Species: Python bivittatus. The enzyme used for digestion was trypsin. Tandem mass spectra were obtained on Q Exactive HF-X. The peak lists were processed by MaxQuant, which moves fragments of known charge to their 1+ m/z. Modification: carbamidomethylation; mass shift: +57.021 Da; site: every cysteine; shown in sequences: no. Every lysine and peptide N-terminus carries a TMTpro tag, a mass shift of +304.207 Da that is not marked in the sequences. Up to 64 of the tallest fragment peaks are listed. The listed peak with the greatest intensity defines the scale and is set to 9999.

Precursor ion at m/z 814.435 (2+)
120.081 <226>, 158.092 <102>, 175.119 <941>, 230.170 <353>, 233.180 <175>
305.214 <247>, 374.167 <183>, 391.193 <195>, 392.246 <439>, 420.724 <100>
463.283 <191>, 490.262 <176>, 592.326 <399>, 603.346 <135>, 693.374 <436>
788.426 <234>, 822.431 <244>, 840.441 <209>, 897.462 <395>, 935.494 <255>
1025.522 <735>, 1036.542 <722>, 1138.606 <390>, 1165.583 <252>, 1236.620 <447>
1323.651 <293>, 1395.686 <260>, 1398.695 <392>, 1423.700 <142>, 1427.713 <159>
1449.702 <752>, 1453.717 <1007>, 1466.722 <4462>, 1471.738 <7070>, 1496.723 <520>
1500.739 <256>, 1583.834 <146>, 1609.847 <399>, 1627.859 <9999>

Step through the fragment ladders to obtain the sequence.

Precursor m/z 814.435, charge 2+, neutral mass 1626.855 Da.

y ions in order from the C-terminus, measured from water plus a proton (19.018):
y1 175.119: +156.101 = R
y3 391.193: +216.074 = perhaps D + T, or E + S (order unknown)
y4 490.262: +99.069 = V
y5 603.346: +113.084 = L/I
y7 788.426: +185.080 = perhaps A + N, or G + Q (order unknown)
y8 935.494: +147.068 = F
y9 1036.542: +101.048 = T
y10 1165.583: +129.041 = E
y11 1236.620: +71.037 = A
Last y -> MH+ (whole peptide): 391.24 = S with the terminal +304.21

b ladder, read from the N-terminal end, beginning with a proton (1.007):
b1 392.246: +391.239 = S with the terminal +304.21
b2 463.283: +71.037 = A
b3 592.326: +129.043 = E
b4 693.374: +101.048 = T
b5 840.441: +147.067 = F
b6 897.462: +57.021 = G
b7 1025.522: +128.060 = Q
b8 1138.606: +113.084 = L/I

Partial sequence: SAETFGQLV{216.074}R. L = Leu or Ile.

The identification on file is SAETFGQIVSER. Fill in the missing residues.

216.074 = SE (calculated 216.075)
Whole peptide: calculated 1626.854 Da, measured 1626.855.

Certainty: very high, 99%
Ions assigned:
precursor	1627.859
y1	175.119
b7	1025.522
y9	1036.542
y11	1236.620
b1	392.246
b4	693.374
b3	592.326
b6	897.462
b8	1138.606
y8	935.494
y10	1165.583
whole tag	305.214
b5-H2O	822.431
y7	788.426
imm F	120.081
b5	840.441
y3	391.193
b2	463.283
y3-NH3	374.167
y4	490.262
y5	603.346
y1-NH3	158.092